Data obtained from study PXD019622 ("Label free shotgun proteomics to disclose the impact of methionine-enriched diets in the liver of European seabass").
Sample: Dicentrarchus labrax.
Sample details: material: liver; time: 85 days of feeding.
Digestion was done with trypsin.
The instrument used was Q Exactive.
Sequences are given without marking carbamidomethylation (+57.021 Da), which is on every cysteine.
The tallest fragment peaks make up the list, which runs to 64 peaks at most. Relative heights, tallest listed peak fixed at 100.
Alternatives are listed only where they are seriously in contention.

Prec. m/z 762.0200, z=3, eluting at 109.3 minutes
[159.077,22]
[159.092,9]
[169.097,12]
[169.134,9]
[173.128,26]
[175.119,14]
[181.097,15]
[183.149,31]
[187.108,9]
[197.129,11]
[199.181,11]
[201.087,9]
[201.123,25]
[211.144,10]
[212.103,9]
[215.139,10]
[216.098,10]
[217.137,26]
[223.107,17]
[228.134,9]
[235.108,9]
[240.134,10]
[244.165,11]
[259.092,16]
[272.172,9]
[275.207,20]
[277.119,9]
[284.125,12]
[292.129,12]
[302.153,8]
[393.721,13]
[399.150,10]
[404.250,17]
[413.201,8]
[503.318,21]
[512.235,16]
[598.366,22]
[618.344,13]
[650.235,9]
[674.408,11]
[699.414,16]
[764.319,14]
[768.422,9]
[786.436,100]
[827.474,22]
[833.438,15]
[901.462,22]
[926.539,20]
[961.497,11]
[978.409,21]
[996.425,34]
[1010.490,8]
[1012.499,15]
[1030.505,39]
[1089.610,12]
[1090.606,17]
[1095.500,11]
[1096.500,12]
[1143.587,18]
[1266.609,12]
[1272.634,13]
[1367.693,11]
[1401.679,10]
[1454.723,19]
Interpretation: ISYQDFEEEIEDPADVEKK (confidence 99%)
Chemical formula: C100H150N22O39
Explained intensity: 39%
Bonds covered: 11 of 18
Measured neutral mass: 2283.038 Da
Stretches of unproven order: I1-S2, Y3-E7, P13-A14
Assignments: y2 275.207; y3 404.250; y4 503.318; y5 618.344; y7 786.436; y7 2+ 393.721; y8 901.462; y9 1030.505; y10 1143.587; y11 1272.634; y12 1401.679; b2 201.123; y7-H2O 768.422; y9-H2O 1012.499; a2 173.128; int(DPA) 284.125; int(DPAD) 399.150; int(PADVE) 512.235